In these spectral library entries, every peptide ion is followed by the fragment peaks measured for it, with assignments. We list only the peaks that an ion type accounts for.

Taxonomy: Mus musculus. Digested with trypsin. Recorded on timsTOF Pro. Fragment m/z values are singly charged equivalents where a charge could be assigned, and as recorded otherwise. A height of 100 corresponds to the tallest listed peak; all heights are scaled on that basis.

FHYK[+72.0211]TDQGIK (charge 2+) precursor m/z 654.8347
285.136 1 b2
445.274 2 y4
648.319 2 b4
661.354 2 y6
861.469 5 y7
1024.534 11 y8
1161.591 7 y9
1308.659 100 prec
Probability: 0.90